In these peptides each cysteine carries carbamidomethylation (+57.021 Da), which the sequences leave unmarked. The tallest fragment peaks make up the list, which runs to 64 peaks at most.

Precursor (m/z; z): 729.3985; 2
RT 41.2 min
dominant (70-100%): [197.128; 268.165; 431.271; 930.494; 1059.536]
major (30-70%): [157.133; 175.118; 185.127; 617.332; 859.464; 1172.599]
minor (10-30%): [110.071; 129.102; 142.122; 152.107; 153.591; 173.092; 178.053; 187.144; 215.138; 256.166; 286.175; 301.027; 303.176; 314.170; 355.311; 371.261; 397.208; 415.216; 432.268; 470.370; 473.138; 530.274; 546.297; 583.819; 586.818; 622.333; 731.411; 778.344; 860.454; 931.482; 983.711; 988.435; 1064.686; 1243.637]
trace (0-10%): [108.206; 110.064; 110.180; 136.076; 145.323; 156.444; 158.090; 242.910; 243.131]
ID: LTALEAELADKQR (confidence 99%)
Modified residues: none; Theoretical neutral mass: 1456.7886 Da; Explained intensity: 66%; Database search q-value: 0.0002; Protein: Chaperone protein ClpB (clpB, A0A0K2GCG7); Location: 440-452; Species: Nitrospira moscoviensis; Observed mass: 1456.782 Da; Order not fixed by the main ion series: L1-T2, E7-L8
Ions assigned: internal AL-CO at 157.133 | y1-NH3 at 158.090 | internal TA at 173.092 | y1 at 175.118 | internal AL at 185.127 | a2 at 187.144 | b2-H2O at 197.128 | b2 at 215.138 | internal LE at 243.131 | b3-H2O at 268.165 | b3 at 286.175 | y2 at 303.176 | internal ALE at 314.170 | internal TALE at 415.216 | y3 at 431.271 | y9²⁺ at 530.274 | y4 at 546.297 | y10²⁺ at 586.818 | y5 at 617.332 | y11²⁺ at 622.333 | y7 at 859.464 | y8 at 930.494 | y9 at 1059.536

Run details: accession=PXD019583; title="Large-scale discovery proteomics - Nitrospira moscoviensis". Sample species: Nitrospira moscoviensis. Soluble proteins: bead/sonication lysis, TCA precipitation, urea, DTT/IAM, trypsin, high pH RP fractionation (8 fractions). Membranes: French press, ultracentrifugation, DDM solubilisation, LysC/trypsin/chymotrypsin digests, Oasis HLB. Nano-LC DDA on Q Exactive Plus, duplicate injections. Sample conditions: run type: fraction series; strain: M-1; genome: NZ_CP011801.1; material: cells; medium: NOB mineral salts medium with nitrite; setting: membrane bioreactor, steady state; extract: soluble protein fraction, high pH reversed-phase fractionated; fraction: high pH fraction 3. For digestion, trypsin was used.